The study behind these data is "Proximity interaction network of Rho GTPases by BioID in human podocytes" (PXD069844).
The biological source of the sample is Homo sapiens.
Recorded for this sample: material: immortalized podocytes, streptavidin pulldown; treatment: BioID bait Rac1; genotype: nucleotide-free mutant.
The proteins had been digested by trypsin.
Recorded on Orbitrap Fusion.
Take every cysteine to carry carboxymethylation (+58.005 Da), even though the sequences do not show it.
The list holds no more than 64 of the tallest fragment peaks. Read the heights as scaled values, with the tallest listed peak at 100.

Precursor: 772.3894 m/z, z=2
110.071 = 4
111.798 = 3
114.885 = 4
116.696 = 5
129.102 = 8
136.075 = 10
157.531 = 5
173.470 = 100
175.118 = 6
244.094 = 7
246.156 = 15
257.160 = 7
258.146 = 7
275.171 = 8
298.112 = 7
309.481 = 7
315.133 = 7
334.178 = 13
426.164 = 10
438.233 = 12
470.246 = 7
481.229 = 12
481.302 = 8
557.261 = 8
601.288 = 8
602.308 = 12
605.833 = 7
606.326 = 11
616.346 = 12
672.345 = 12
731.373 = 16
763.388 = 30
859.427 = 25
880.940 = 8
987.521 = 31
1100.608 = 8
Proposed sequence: EADQLKQDLQEAR [0.99]
Modifications: none; Elemental formula: C63H106N20O25; Monoisotopic mass: 1542.7638 Da; Precursor error: +0.3 ppm; Share of listed intensity explained: 47%
Annotation:
| m/z | ion |
|---|---|
| 175.118 | y1 |
| 244.094 | internal-DQ |
| 246.156 | y2 |
| 257.160 | internal-KQ |
| 334.178 | b6-H2O++ |
| 426.164 | b4-H2O |
| 557.261 | b5 |
| 605.833 | y10-H2O++ |
| 606.326 | y10-NH3++ |
| 616.346 | y5 |
| 672.345 | y11++ |
| 731.373 | y6 |
| 763.388 | prec-H2O++ |
| 859.427 | y7 |
| 987.521 | y8 |
| 1100.608 | y9 |